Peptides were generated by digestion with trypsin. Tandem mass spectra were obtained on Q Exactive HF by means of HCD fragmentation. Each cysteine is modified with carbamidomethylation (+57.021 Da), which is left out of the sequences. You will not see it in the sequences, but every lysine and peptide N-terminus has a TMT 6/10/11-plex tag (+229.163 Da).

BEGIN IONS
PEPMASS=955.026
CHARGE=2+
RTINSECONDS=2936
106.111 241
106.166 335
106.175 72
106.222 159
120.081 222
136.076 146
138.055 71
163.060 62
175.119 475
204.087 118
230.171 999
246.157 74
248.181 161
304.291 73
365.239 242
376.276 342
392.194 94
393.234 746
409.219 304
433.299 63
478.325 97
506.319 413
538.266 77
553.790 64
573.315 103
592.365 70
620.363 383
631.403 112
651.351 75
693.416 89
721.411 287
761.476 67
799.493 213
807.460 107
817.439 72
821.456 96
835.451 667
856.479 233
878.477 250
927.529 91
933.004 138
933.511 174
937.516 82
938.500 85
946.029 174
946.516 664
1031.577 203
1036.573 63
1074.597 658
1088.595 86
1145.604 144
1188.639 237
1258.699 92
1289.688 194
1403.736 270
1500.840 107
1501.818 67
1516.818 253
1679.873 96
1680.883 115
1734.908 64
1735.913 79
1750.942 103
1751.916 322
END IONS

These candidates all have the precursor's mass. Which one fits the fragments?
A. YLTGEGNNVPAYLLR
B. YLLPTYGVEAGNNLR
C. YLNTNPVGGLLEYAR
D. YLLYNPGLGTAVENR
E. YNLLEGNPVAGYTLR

Option C: YLNTNPVGGLLEYAR. Number of matched b and y ions: 6 for A, 7 for B, 22 for C, 6 for D and 6 for E.

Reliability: confident
Peaks accounted for:
Y immonium	136.08
y1	175.12
cleaved tag	230.17
y2	246.16
a1	365.24
y3-17	392.19
b1	393.23
y3	409.22
a2	478.33
b2	506.32
y4	538.27
a3	592.37
b3	620.36
y5	651.35
a4	693.42
b4	721.41
a5	807.46
b5-18	817.44
y7	821.46
b5	835.45
y8	878.48
precursor-18^2	946.03
precursor-17^2	946.52
b7	1031.58
y10	1074.60
b8	1088.60
b9	1145.60
y11	1188.64
b10	1258.70
y12	1289.69
y13	1403.74
b12	1500.84
y14	1516.82